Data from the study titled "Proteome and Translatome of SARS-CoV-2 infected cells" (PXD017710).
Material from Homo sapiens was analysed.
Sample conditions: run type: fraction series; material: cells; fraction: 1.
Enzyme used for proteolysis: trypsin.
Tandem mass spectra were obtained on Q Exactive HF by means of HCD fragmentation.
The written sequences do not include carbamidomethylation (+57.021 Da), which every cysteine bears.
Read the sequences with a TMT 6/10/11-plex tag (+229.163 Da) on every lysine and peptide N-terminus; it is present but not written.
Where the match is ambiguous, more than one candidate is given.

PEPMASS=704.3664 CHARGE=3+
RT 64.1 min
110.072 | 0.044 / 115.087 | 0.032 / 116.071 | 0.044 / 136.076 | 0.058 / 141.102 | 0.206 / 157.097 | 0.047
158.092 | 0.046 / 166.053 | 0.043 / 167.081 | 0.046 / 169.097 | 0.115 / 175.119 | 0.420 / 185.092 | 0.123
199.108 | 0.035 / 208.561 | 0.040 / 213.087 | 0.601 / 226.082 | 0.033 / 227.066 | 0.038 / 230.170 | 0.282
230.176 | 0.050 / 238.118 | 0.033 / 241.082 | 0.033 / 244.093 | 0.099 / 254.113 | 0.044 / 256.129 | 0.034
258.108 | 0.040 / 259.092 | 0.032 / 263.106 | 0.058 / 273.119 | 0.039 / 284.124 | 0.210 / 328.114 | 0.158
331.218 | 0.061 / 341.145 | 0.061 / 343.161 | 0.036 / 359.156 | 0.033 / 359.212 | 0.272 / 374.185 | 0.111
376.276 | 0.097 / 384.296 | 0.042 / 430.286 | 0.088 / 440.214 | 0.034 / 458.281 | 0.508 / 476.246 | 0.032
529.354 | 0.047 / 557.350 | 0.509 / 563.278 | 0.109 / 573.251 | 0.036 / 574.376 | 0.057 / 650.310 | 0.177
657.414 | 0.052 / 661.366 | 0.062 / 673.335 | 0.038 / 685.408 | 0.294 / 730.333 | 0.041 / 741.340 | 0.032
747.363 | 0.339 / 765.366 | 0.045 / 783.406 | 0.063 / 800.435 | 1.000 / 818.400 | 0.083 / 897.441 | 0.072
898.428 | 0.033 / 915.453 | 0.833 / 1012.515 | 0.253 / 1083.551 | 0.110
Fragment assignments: 141.10 (PA-28 internal), 157.10 (PS-28 internal), 158.09 (y1-17), 167.08 (PS-18 internal), 169.10 (PA internal), 175.12 (y1), 185.09 (PS internal), 213.09 (DP internal), 230.17 (tag ion), 238.12 (APS-18 internal), 244.09 (QD internal), 256.13 (APS internal), 273.12 (y2-17), 284.12 (PDA internal), 328.11 (DPD internal), 331.22 (a1), 341.15 (QDP internal), 343.16 (VQD internal), 359.16 (PSSS internal), 359.21 (b1), 374.19 (y7^2+), 430.29 (a2), 440.21 (VQDP internal), 458.28 (b2), 476.25 (y4), 529.35 (a3), 557.35 (b3), 563.28 (y5), 573.25 (PSSSVD internal), 650.31 (y6), 657.41 (a4), 685.41 (b4), 730.33 (y7-17), 747.36 (y7), 783.41 (b5-17), 800.44 (b5), 818.40 (y8), 897.44 (y9-18), 898.43 (y9-17), 915.45 (y9), 1012.52 (b7), 1083.55 (b8)
Proposed peptides:
- EVVQDPDALPAPSSSVDR (confidence 0.99)
PTMs: only the fixed ones | Molecular formula: C87[13C]4H148N23[15N]O33 | Calculated monoisotopic mass: 2110.0745 Da | Error: +1.4 ppm | Source protein: Beta/gamma crystallin domain-containing protein 2 (CRYBG2, Q8N1P7) | Location: 697-714 | Precursor neutral mass: 2110.077 Da | Stretches of unproven order: P6-D7, S15-D17